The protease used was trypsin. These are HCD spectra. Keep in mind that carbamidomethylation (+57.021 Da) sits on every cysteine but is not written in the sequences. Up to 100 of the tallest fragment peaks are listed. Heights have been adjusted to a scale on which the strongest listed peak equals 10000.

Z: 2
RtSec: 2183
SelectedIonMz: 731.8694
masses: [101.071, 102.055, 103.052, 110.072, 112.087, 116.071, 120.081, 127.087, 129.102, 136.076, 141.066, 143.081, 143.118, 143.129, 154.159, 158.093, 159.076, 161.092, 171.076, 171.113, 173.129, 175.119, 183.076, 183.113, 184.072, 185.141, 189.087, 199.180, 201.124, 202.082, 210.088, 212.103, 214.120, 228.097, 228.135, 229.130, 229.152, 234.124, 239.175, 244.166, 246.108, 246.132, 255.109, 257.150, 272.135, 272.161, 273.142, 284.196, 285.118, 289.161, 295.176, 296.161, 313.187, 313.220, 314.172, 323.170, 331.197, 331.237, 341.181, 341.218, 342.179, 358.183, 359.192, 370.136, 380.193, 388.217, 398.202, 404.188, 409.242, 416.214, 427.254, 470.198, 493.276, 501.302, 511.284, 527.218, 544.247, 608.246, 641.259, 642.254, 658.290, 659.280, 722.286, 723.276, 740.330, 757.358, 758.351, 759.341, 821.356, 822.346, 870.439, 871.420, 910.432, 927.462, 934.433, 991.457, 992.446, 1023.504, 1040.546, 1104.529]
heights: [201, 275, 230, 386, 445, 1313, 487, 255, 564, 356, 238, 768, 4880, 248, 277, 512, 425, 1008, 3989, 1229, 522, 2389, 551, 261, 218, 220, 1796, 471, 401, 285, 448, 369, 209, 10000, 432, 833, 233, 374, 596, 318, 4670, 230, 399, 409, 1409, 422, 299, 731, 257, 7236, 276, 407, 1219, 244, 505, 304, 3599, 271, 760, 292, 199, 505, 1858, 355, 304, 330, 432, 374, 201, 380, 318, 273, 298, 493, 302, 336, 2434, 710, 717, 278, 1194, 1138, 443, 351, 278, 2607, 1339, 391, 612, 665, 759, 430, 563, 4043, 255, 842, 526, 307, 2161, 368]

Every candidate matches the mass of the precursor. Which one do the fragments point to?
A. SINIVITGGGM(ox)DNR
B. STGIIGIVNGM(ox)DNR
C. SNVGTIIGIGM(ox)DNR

B

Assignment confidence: 99%
Fragment matches:
b3-18 228.097
y2 289.161
int GI-28 143.118
b3 246.108
y9-64 927.462
b2-18 171.076
a4 331.197
y7-64 757.358
y5-64 544.247
y1 175.119
y10-64 1040.546
b4 359.192
b2 189.087
y2-17 272.135
int GI 171.113
y6-64 658.290
a2 161.092
y9 991.457
b4-18 341.181
y8-64 870.439
int GII 284.196
y5 608.246
y7 821.356
y1-17 158.093
immonium R-17 112.087
y6 722.286
int TG 159.076
int TGI 272.161
y3 404.188
b6-18 511.284
int GIIG 341.218
y8 934.433
int TG-18 141.066
int VN 214.120